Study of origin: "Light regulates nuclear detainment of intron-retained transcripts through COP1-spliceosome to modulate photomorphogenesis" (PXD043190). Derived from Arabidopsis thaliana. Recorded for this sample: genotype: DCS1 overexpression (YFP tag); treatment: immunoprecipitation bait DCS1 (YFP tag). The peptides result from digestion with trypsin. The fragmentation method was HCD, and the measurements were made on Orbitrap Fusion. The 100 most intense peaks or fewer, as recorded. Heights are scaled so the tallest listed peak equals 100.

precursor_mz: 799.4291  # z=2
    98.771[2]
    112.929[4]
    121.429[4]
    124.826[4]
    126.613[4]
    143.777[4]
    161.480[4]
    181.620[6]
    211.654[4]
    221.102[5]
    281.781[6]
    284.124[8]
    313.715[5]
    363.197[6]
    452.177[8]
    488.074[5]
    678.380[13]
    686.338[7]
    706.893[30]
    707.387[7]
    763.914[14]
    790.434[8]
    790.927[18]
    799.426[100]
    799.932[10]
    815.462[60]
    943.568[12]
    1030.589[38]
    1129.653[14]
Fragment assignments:
* 363.197 = y3 +TSR
* 815.462 = y7
* 943.568 = y8 +K
* 1030.589 = y9 +S
* 1129.653 = y10 +V
* 678.380 = y12^2+ +PE
* 706.893 = y13^2+ +G
* 763.914 = y14^2+ +N
* 452.177 = b5-17
* 790.434 = prec-18^2+
* 790.927 = prec-17^2+
* 799.426 = prec^2+
* 284.124 = internal GPE
* 799.932 = prec^2+ M+1
Proposed sequence: ANGPEVSKPLLETSR
Confidence: 99%
Not ruled out: none close
Molecular formula: C68H116N20O24 | Precursor error: -2.2 ppm | Explained intensity: 83% | Cleavages seen: 8 of 14 | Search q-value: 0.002 | Peptide ends: one end was not made by the enzyme | Order taken from the database: P4-E5, P9-E12, T13-R15